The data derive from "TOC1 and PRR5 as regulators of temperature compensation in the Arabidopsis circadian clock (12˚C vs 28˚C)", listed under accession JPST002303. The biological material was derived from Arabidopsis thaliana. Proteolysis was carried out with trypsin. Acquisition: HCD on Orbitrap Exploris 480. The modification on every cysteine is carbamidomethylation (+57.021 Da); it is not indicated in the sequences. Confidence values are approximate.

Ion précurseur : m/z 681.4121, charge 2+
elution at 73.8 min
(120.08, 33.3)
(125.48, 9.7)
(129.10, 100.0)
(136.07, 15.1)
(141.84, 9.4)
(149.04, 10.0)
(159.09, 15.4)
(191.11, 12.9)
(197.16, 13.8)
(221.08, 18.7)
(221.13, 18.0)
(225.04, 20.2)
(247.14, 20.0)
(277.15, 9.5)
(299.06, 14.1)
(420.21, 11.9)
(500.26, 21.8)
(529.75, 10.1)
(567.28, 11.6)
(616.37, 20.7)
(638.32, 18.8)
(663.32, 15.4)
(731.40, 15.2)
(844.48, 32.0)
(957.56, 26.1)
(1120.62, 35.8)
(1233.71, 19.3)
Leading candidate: KLYLIDLGLASR (99%)
Modifications: none; Molecular formula: C63H108N16O17; Monoisotopic mass: 1360.8078 Da; Precursor error: +1.3 ppm; Explained intensity: 29%; Bonds covered: 6 of 11; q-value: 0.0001
Fragment annotation: 136.07 = imm. Y, 616.37 = y6, 731.40 = y7, 844.48 = y8, 957.56 = y9, 1120.62 = y10, 1233.71 = y11